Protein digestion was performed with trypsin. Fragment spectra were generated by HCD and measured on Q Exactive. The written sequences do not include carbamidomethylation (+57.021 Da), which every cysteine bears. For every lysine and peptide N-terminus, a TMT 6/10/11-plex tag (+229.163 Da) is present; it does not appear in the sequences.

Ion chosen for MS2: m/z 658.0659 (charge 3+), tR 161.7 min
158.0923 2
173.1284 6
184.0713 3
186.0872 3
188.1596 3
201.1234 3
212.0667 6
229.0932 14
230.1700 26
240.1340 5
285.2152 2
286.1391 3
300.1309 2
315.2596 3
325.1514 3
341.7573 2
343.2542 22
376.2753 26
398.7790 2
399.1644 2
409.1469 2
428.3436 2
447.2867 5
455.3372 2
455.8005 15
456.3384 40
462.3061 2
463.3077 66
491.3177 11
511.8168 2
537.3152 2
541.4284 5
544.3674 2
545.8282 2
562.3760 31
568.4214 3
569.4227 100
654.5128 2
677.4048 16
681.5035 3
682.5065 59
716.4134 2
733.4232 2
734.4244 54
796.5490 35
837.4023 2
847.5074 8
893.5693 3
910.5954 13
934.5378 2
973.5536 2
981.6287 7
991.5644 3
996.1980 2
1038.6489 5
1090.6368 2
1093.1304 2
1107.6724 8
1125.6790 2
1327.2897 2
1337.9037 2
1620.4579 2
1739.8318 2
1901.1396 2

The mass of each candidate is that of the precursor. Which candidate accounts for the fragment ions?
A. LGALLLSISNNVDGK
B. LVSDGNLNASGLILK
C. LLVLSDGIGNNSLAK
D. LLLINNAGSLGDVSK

Answer: D

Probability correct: 99%
Labelled peaks:
int NA-CO	158.0923
int SL-CO	173.1284
int NA	186.0872
int SL	201.1234
int NN	229.0932
tag ion	230.1700
int LGD	286.1391
int NNA	300.1309
a1	315.2596
b1	343.2542
y1	376.2753
a2	428.3436
b2	456.3384
y2	463.3077
a3	541.4284
y3-H2O	544.3674
y3	562.3760
b3	569.4227
a4	654.5128
y4	677.4048
b4	682.5065
y5-H2O	716.4134
y5	734.4244
b5	796.5490
y6	847.5074
b6-NH3	893.5693
b6	910.5954
y7	934.5378
y8-H2O	973.5536
b7	981.6287
y8	991.5644
b8	1038.6489
b9-H2O	1107.6724
b9	1125.6790